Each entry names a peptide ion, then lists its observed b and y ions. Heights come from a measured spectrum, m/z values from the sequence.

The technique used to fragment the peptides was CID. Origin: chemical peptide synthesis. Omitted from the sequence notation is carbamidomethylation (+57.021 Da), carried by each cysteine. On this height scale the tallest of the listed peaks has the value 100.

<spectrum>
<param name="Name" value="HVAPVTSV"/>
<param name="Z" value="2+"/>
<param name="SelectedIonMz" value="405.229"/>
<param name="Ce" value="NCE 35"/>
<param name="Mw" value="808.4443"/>
<mzs>118.086 205.118 306.166 346.690 504.293 605.341 692.373</mzs>
<intensities>4 56 26 30 48 100 63</intensities>
<ann>"y1+" "y2+" "y3+" "b7++" "b5+" "b6+" "b7+"</ann>
</spectrum>

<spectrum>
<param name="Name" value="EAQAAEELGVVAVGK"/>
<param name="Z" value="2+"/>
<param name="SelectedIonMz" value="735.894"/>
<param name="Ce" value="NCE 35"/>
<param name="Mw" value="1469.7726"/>
<mzs>303.203 329.146 374.240 400.183 436.266 471.220 473.308 500.787 536.306 571.824 572.377 600.262 629.398 635.854 671.372 729.305 742.482 842.389 871.525 899.411 998.479 1000.567 1071.604 1097.547 1142.642 1168.584 1267.653 1270.700 1324.674 1341.737</mzs>
<intensities>20 7 44 8 2 18 47 1 1 2 22 19 100 29 5 2 18 50 48 16 36 75 46 41 28 24 65 2 5 1</intensities>
<ann>"y3+" "b3+" "y4+" "b4+" "y9++" "b5+" "y5+" "y10++" "y11++" "y12++" "y6+" "b6+" "y7+" "y13++" "y14++" "b7+" "y8+" "b8+" "y9+" "b9+" "b10+" "y10+" "y11+" "b11+" "y12+" "b12+" "b13+" "y13+" "b14+" "y14+"</ann>
</spectrum>

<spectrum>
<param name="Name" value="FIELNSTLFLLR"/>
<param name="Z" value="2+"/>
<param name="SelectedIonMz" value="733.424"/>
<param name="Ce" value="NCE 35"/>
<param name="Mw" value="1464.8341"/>
<mzs>261.160 288.203 390.202 401.287 503.286 548.355 603.348 617.329 659.890 661.440 704.361 762.487 805.409 849.519 918.493 963.562 1065.562 1076.646 1178.646 1205.689 1291.730</mzs>
<intensities>30 23 42 41 30 88 20 23 5 33 13 35 9 56 19 100 16 60 13 89 14</intensities>
<ann>"b2+" "y2+" "b3+" "y3+" "b4+" "y4+" "y10++" "b5+" "y11++" "y5+" "b6+" "y6+" "b7+" "y7+" "b8+" "y8+" "b9+" "y9+" "b10+" "y10+" "b11+"</ann>
</spectrum>

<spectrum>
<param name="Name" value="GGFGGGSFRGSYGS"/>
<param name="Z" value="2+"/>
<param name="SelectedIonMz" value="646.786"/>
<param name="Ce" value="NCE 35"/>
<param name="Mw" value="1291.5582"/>
<mzs>262.119 319.140 326.135 376.162 387.182 412.196 413.167 430.698 433.183 440.707 459.209 470.188 484.223 487.720 516.231 520.215 565.754 589.765 594.265 618.276 626.289 667.283 773.358 823.385 860.390 880.406 917.411 967.438 974.433 1031.454 1187.523</mzs>
<intensities>11 17 4 11 3 3 14 3 10 4 3 27 16 21 49 14 9 100 90 60 41 6 61 63 47 26 63 11 67 73 3</intensities>
<ann>"b3+" "b4+" "y3+" "b5+" "y7++" "b9++" "y4+" "y8++" "b6+" "b10++" "y9++" "y5+" "b11++" "y10++" "y11++" "b7+" "b12++" "y12++" "b13++" "y13++" "y6+" "b8+" "y7+" "b9+" "y8+" "b10+" "y9+" "b11+" "y10+" "y11+" "b13+"</ann>
</spectrum>